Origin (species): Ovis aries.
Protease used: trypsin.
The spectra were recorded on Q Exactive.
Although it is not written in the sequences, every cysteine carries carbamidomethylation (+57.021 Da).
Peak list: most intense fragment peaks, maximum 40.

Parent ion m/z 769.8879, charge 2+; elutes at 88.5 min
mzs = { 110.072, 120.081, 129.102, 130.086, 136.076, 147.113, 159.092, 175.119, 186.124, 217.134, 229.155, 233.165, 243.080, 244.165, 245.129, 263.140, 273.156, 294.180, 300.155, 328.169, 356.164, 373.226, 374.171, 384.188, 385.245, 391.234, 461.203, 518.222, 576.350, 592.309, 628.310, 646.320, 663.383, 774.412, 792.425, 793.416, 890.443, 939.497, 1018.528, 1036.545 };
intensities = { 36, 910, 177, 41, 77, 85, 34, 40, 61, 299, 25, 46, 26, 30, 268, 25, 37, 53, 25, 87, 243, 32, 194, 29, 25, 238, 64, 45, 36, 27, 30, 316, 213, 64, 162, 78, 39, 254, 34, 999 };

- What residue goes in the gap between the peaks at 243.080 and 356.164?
  The residue mass of leucine or isoleucine (L/I) is 113.084, which matches the gap of 113.084.

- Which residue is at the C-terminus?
  K (lysine).

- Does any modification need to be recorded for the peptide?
  Reportable modification: yes; cyclisation to pyroglutamate on the N-terminus.

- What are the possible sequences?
  [Gln->pyro-Glu]-QMLFPFESGKPFK (prob. 0.99)

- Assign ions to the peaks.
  {"147.11": "y1 +K", "294.18": "y2 +F", "391.23": "y3 +P", "576.35": "y5 +GK", "663.38": "y6 +S", "792.43": "y7 +E", "939.50": "y8 +F", "1036.55": "y9 +P", "592.31": "y10(2+) +F", "243.08": "b2 +[Gln->pyro-Glu]-QM", "356.16": "b3 +L", "129.10": "y1-H2O", "130.09": "y1-NH3", "373.23": "y3-H2O", "774.41": "y7-H2O", "1018.53": "y9-H2O", "328.17": "a3", "186.12": "internal GK", "217.13": "internal FP-CO", "245.13": "internal FP", "273.16": "internal SGK", "374.17": "internal PFE", "461.20": "internal PFES", "518.22": "internal PFESG", "646.32": "internal PFESGK", "120.08": "imm(F)"}

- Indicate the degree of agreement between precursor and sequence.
  Calc. m/z 769.8892, error -1.7 ppm.

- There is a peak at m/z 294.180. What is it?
  Identity of m/z 294.180: y2 - the last 2 residues (FK), charge 1+.